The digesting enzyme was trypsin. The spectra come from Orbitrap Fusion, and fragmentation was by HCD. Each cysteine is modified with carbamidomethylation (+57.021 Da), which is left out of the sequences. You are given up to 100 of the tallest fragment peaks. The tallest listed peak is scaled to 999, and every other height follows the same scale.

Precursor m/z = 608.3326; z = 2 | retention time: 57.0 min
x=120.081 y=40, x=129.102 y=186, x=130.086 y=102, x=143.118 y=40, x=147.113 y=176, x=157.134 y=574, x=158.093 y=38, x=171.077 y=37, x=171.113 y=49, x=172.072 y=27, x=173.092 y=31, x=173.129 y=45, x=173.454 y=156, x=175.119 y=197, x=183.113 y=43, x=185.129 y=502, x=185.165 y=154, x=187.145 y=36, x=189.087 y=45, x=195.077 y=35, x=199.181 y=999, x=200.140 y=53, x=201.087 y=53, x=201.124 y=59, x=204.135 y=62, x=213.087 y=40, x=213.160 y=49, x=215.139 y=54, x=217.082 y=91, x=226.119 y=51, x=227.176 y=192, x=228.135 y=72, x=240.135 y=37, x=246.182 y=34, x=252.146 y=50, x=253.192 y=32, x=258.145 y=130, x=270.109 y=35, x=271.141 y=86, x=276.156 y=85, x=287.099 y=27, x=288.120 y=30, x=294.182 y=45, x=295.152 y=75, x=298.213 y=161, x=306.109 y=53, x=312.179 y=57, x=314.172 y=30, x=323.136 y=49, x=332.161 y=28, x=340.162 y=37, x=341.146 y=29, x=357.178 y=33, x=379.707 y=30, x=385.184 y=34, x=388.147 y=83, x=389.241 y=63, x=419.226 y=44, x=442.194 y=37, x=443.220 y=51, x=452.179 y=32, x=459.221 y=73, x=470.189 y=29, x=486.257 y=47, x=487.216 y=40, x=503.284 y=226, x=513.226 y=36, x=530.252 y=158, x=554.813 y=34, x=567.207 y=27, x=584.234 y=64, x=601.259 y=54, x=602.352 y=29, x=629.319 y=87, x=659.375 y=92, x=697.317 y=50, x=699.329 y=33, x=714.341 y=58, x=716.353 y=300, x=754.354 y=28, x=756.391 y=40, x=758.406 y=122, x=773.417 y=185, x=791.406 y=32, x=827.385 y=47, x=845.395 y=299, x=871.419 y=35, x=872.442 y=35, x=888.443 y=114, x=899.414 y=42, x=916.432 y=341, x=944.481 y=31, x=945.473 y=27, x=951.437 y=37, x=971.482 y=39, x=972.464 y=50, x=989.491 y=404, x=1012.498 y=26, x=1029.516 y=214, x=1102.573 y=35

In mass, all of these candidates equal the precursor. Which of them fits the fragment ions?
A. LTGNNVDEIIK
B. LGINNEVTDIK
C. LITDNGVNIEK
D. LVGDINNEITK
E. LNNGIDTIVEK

Select C (LITDNGVNIEK). Matched b and y fragment ions: 4 for A, 3 for B, 11 for C, 3 for D and 4 for E.

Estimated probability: 99%
Fragment assignments:
y1-H2O+ 129.102
y1-NH3+ 130.086
y1+ 147.113
a2+ 199.181
b2+ 227.176
y2-H2O+ 258.145
internal NGV 271.141
y2+ 276.156
internal DNG 287.099
internal NIE 357.178
internal NGVN 385.184
internal TDNG 388.147
y3+ 389.241
y4-NH3+ 486.257
y4+ 503.284
y5+ 602.352
y6+ 659.375
y7-NH3+ 756.391
y7+ 773.417
y8-NH3+ 871.419
y8+ 888.443
y9-H2O+ 971.482
y9-NH3+ 972.464
y9+ 989.491
y10+ 1102.573
Probably mixed in: AILAESVSMHR [z=2] - y1+ 175.119, b2+ 185.129, b3+ 298.213, y2+ 312.179, y3+ 443.220, y4+ 530.252, y5+ 629.319, y6+ 716.353, y7+ 845.395, y8+ 916.432, y9+ 1029.516